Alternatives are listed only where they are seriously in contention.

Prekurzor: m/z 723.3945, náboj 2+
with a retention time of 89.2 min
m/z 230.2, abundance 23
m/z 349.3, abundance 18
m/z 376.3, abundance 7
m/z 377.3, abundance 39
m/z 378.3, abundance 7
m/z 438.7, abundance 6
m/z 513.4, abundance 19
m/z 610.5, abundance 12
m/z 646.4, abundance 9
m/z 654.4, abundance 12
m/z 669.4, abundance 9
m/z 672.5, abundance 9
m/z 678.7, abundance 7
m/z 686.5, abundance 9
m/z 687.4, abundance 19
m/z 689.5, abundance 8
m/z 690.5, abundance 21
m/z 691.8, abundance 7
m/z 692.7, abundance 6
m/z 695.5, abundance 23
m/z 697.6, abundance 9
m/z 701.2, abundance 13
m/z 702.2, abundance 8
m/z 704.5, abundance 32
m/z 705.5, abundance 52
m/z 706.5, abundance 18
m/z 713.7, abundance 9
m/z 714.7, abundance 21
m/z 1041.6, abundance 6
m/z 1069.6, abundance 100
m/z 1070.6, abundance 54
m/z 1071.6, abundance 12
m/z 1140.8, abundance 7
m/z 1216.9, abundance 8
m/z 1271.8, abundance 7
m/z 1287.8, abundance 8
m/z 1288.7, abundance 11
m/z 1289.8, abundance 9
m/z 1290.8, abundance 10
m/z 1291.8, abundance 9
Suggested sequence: (tmt)-FPATFTFVMR
Confidence: 0.99
Modifications: a TMT 6/10/11-plex tag on the N-terminus; Molecular formula: C67[13C]4H105N14[15N]O15S; Theoretical neutral mass: 1444.7740 Da; Mass error: +0.3 ppm; Intensity explained: 40%; Bond coverage: 5 of 9; Protein match: ABC1 atypical kinase-like domain-containing protein (Synpcc7942_0868, Q31PX1); Residues: 418-427; Species: Synechococcus elongatus; Precursor neutral mass: 1444.774 Da; Residues the ladder does not order: P2-T4, F5-F7
Annotated peaks: 1069.6: y(9); 377.3: b(1); 646.4: b(4); 1041.6: b(7); 1140.8: b(8); 1271.8: b(9); 349.3: a(1); 714.7: p-18^2; 378.3: b(1) 13C; 1070.6: y(9) 13C

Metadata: Taxon: Synechococcus elongatus PCC 7942 = FACHB-805. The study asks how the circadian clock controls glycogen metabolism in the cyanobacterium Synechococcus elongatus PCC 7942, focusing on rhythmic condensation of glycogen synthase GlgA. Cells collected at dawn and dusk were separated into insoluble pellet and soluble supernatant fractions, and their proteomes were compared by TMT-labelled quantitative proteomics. Sample details: strain: PCC 7942; time: dusk; extract: soluble supernatant fraction. The peptides result from digestion with trypsin. Precursors were fragmented using CID; instrument: Orbitrap Fusion Lumos. Fragment m/z values are accurate only to about 0.5.